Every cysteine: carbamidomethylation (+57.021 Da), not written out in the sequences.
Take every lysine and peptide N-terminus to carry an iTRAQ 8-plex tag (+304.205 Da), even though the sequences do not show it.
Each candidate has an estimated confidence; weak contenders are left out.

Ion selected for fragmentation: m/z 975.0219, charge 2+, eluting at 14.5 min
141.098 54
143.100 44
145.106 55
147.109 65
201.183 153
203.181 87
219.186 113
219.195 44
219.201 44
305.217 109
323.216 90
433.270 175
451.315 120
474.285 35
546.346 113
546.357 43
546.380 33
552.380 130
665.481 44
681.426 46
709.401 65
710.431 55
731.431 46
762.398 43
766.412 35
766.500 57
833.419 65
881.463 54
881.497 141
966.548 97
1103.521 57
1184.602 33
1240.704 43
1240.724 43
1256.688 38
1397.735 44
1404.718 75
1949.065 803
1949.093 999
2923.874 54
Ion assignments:
- 451.315: y1 +K
- 766.500: y4 +TIT
- 433.270: b1 +Q
- 546.357: b2 +L
- 881.463: b5 +YGD
- 1397.735: b10
- 681.426: a3
- 966.548: precursor-NH3++
- 1949.093: precursor
Likeliest peptide: QLYGDNTSTITK (confidence 0.90)
Molecular formula: C71[13C]14H141N21[15N]2O28 | Mass error: -22.3 ppm | Measured neutral mass: 1948.029 Da

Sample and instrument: The specimen is from Arachis hypogaea. Sample details: run type: fraction series; material: shell; extract: high-pH reversed-phase peptide fraction; itraq channels: mixed treatment conditions. Protease: trypsin. Instrument for these spectra: TripleTOF 5600.